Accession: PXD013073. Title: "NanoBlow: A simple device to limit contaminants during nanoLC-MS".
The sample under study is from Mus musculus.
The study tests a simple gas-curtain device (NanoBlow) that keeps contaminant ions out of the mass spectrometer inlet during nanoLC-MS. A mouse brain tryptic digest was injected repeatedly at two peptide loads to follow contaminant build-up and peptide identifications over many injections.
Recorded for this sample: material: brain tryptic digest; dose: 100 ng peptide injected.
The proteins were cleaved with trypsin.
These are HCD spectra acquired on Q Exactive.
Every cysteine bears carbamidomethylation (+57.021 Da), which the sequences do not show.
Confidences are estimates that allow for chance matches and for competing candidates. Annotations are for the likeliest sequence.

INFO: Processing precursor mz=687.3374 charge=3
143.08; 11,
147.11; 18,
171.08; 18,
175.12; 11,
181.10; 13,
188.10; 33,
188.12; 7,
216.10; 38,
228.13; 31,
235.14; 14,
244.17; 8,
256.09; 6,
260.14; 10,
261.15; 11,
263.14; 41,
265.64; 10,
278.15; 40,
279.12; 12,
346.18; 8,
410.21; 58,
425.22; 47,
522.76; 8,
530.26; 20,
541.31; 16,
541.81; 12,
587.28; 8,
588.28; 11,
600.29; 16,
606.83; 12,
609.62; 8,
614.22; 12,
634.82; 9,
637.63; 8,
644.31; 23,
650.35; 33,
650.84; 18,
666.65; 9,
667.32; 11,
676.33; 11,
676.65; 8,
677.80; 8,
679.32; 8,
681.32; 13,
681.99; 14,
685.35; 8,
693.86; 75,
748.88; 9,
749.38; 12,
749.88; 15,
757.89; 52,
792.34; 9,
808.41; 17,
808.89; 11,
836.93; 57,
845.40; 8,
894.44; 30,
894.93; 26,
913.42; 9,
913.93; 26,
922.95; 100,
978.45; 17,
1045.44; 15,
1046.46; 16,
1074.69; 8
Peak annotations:
175.12	y(1) +R
541.31	y(10)++
606.83	y(11)++ +M
650.35	y(12)++ +S
693.86	y(13)++ +S
757.89	y(14)++ +Q
808.41	y(15)++ +T
836.93	y(16)++ +G
894.44	y(17)++ +N[Deamidated]
922.95	y(18)++ +G
216.10	b(2) +NT
894.93	b(18)++
685.35	y(13)-NH3++
748.88	y(14)-H2O++
749.38	y(14)-NH3++
913.93	y(18)-H2O++
256.09	b(3)-NH3
188.10	a(2)
681.32	prec-H2O+++
749.88	y(14)-NH3++ iso1
Assignment: NTGN[Deamidated]GTQSSMGSPLTRPTPR, confident
Mass error: +7.3 ppm
Explained intensity: 47%
Source protein: CLIP-associating protein 2 (Clasp2, Q8BRT1)
Observed mass: 2058.990 Da
Stretches of unproven order: N1-T2, G11-T18